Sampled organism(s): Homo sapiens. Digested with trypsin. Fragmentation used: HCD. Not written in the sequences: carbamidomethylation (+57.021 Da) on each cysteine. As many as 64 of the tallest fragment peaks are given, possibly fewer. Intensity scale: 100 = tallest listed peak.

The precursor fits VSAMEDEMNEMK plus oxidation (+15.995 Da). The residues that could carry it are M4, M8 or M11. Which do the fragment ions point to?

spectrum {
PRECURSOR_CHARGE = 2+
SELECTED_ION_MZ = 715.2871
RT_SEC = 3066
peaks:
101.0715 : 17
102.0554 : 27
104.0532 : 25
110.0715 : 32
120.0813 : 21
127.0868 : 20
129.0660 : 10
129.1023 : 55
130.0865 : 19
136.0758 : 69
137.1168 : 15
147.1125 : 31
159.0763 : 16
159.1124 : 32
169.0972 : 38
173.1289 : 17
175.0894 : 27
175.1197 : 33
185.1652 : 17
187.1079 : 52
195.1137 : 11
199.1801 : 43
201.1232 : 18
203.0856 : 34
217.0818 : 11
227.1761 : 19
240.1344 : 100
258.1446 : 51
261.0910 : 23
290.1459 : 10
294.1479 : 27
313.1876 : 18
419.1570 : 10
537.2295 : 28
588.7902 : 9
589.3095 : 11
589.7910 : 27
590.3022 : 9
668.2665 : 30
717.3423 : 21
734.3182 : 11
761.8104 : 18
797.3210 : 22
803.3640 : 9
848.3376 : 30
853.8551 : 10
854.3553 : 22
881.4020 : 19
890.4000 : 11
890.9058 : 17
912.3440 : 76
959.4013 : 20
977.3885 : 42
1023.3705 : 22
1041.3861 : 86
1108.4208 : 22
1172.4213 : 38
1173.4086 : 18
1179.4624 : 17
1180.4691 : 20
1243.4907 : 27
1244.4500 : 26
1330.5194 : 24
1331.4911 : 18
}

M11 fits y2 at 294.1479 and y4 at 537.2295; the alternative, M8, fails to. It is M11, and not M4, that fits y5 at 668.2665, y7 at 912.3440 and y8 at 1041.3861. The residue carrying it is M11: VSAMEDEMNEM[Oxidation]K.

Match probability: 0.99
Ion assignments: 240.1344 is b3-H2O | 1041.3861 is y8 | 912.3440 is y7 | 129.1023 is y1-H2O | 187.1079 is b2 | 258.1446 is b3 | 977.3885 is y8-CH4SO | 1172.4213 is y9 | 169.0972 is b2-H2O | 203.0856 is internal-AM | 159.1124 is a2 | 147.1125 is y1 | 668.2665 is y5 | 537.2295 is y4 | 102.0554 is immonium E | 294.1479 is y2 | 175.0894 is internal-AM-CO | 104.0532 is immonium M | 261.0910 is internal-ME | 1108.4208 is y9-CH4SO | 797.3210 is y6 | 1023.3705 is y8-H2O | 1180.4691 is y10-CH4SO isotope | 130.0865 is y1-NH3 | 1179.4624 is y10-CH4SO | 159.0763 is internal-SA | 419.1570 is internal-SAME